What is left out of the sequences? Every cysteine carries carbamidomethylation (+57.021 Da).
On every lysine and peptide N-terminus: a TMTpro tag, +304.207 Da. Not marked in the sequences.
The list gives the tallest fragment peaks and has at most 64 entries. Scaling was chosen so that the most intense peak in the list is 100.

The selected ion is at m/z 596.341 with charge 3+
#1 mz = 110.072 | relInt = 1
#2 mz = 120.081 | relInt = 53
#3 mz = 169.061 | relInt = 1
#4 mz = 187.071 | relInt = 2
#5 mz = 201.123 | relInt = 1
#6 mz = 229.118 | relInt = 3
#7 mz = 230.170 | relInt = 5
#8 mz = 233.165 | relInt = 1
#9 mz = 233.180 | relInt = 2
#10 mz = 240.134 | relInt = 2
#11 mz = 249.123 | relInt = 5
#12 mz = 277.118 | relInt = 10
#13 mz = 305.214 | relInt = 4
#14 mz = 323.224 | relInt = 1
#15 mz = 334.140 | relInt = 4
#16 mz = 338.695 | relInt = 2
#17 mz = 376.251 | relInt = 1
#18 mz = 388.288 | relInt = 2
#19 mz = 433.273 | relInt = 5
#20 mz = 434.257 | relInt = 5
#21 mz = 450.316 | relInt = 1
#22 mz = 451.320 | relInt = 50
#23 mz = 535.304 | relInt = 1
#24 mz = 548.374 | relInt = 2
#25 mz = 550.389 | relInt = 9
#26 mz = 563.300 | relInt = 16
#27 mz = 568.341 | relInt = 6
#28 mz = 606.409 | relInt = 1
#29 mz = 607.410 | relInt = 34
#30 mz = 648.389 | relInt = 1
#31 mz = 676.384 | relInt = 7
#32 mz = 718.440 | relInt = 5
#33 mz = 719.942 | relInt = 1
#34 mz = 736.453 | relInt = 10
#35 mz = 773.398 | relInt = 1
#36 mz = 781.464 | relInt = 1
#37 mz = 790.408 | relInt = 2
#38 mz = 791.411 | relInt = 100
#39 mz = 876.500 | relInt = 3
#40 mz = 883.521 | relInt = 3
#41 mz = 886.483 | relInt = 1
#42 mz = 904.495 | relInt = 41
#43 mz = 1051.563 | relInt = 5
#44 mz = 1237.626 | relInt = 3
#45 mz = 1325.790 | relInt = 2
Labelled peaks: y1 = 451.320, y2 = 550.389, y3 = 607.410, y4 = 736.453, y5 = 883.521, b1 = 434.257, b2 = 563.300, b3 = 676.384, b4 = 791.411, b5 = 904.495, b6 = 1051.563, b8 = 1237.626, y4-H2O = 718.440, b4-H2O = 773.398, b5-H2O = 886.483, a2 = 535.304, a3 = 648.389, a5 = 876.500, internal EG-H2O = 169.061, internal EG = 187.071, internal ID-CO = 201.123, internal ID = 229.118, internal FE-CO = 249.123, internal FE = 277.118, internal FEG = 334.140, F immonium = 120.081, whole tag = 305.214
Putative IDs: {"EEIDIFEGVK": "99%"}
Mods: only the fixed ones
Calculated monoisotopic mass: 1786.0010 Da
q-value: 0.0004
Source protein: succinate--CoA ligase (GDP-forming) (SUCLG2, A0A9F2W941)
Protein positions: 192-201
Taxon: Python bivittatus

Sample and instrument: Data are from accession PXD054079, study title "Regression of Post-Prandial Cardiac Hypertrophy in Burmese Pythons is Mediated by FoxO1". The sample analysed here came from Python bivittatus. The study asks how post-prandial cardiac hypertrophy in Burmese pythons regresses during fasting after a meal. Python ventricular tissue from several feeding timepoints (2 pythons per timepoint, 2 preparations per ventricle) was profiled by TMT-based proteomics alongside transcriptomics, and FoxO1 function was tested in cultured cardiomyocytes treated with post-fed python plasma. Experimental condition: material: heart ventricle tissue; mixed: pooled feeding timepoints (TMT multiplex). The protease used was trypsin. MS instrument: Q Exactive HF-X. Where isotope peaks gave a fragment's charge, it was converted to its singly charged m/z.